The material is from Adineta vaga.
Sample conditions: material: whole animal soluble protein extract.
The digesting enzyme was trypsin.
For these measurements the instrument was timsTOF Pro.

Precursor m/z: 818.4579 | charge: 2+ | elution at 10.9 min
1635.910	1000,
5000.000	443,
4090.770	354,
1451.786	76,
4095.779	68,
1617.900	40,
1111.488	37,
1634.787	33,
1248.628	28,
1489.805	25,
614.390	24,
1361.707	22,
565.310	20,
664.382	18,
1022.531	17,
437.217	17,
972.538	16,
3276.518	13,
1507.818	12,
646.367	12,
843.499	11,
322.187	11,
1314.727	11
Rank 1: AIHDKVEQTPEIKK (confidence 0.90)
Mods: none | Elemental formula: C72H122N20O23 | Explained intensity: 57% | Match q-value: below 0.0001 | Precursor neutral mass: 1634.901 Da | Order not shown by the fragments: A1-I2, Q8-T9, P10-E11
Annotation:
322.19  b3
437.22  b4
565.31  b5
614.39  y5
646.37  b6-H2O
664.38  b6
843.50  y7
972.54  y8
1022.53  b9
1248.63  b11
1314.73  y11
1361.71  b12
1451.79  y12
1489.81  b13
1635.91  prec